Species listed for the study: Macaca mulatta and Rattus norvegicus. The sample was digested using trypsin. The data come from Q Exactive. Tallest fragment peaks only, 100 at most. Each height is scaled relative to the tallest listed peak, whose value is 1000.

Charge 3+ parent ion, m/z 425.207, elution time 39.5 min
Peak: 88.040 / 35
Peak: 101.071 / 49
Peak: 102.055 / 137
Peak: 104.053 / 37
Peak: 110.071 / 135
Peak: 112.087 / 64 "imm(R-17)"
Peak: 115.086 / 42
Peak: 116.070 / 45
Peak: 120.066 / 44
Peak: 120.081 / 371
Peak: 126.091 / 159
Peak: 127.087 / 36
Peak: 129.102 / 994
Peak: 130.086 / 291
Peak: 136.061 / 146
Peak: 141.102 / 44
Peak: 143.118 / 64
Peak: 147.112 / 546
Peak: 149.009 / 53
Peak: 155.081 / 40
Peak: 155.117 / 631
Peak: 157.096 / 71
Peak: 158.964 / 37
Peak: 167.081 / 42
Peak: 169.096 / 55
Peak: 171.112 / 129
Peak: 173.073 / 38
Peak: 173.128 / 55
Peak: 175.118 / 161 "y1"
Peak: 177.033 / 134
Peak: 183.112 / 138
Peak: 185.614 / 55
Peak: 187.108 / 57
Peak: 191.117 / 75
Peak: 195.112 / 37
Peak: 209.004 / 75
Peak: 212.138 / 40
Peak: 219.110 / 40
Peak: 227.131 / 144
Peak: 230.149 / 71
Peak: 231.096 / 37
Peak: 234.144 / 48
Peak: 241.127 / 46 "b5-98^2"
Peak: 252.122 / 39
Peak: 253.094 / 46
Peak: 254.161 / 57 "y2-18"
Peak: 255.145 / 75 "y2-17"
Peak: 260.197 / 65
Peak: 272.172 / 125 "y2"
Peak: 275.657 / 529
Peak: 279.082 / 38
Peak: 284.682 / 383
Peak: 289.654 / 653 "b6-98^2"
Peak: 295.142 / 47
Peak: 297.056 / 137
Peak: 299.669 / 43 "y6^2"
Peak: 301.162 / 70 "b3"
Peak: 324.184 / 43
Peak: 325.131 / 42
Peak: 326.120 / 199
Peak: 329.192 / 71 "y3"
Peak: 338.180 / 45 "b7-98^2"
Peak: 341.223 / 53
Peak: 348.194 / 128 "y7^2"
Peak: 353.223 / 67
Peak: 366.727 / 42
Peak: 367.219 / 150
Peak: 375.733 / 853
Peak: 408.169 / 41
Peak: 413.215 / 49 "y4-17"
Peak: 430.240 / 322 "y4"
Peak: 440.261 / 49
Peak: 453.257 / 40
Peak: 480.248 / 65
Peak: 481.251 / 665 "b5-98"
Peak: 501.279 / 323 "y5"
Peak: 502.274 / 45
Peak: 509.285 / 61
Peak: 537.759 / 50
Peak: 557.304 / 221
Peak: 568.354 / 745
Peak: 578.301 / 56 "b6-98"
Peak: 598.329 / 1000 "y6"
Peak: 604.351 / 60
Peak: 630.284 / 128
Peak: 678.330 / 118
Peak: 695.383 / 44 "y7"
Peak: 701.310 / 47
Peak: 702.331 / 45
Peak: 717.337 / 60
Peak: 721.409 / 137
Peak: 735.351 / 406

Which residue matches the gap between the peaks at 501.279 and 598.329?
The match is proline (P): gap 97.050, residue mass 97.053.

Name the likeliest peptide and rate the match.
{"SRGPT(ph)PPATGPR": "probable"}

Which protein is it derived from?
MAP7 domain containing 1 (MAP7D1, A0A5F7Z8M9, Macaca mulatta), residues 93 to 104 (other genes whose proteins hold it: 1).

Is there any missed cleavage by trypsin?
Missed cleavages: 1; C-terminal to R2.

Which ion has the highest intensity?
m/z 598.329 is due to y6, that is, the last 6 residues (PATGPR), charge 1+.

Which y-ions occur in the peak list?
y1, y2, y3, y4, y5, y6 and y7.